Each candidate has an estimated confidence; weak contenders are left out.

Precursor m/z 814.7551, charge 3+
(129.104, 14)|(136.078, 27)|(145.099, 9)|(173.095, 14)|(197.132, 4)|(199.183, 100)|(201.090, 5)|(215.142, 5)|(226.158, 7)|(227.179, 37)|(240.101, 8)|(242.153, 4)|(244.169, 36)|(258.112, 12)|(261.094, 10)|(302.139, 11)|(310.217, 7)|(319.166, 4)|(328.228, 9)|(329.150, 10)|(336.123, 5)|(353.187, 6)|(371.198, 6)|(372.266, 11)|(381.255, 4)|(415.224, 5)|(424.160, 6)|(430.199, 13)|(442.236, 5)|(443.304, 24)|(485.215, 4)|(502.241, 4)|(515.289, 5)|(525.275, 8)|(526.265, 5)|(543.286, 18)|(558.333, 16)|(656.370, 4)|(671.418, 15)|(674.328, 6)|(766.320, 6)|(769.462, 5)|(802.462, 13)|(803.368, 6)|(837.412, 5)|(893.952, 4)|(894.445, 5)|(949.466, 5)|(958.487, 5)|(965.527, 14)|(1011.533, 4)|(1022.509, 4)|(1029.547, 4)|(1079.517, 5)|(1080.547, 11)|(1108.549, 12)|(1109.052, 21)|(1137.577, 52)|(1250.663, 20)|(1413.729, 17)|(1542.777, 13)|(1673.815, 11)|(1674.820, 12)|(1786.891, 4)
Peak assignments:
199.18	a2
1137.58	y10
227.18	b2
244.17	y2
136.08	Imm-Y
443.30	y4
1109.05	y19^2 M+1
1250.66	y11
1413.73	y12
558.33	y5
671.42	y6
129.10	y1-H2O
965.53	y8
173.10	TA internal
430.20	TAEQ internal
1542.78	y13
802.46	y7
258.11	EQ internal
1674.82	y14 M+1
1108.55	y19^2
302.14	TAE internal
1080.55	y9
372.27	y3
1673.82	y14
329.15	AEQ internal
261.09	ME internal
328.23	b3
145.10	TA-CO internal
240.10	EQ-H2O internal
310.22	b3-H2O
226.16	y2-H2O
353.19	EQL-H2O internal
424.16	MEY internal
371.20	EQL internal
837.41	y14^2
415.22	ITAE internal
949.47	y16-NH3^2
336.12	GDY internal
215.14	IT internal
201.09	AE internal
442.24	AEQL internal
769.46	b7
381.26	b4-H2O
1011.53	b9-H2O
1029.55	b9
1022.51	y17^2
656.37	b6
893.95	y15^2
242.15	QL internal
502.24	EQLM internal
197.13	IT-H2O internal
1786.89	y15
Possible sequences:
1) IITAEQLMEYLGDYMLDAKPK [99%]
Mods: none | Molecular formula: C110H176N24O34S2 | Monoisotopic mass: 2441.2222 Da | Source protein: Ubiquitin carboxyl-terminal hydrolase MINDY-2 (MINDY2, Q8NBR6) | Taxon: Homo sapiens | Residues whose order the peaks leave open: E5-Q6, P20-K21

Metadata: Sample origin: Homo sapiens. The spectra were recorded with HCD fragmentation.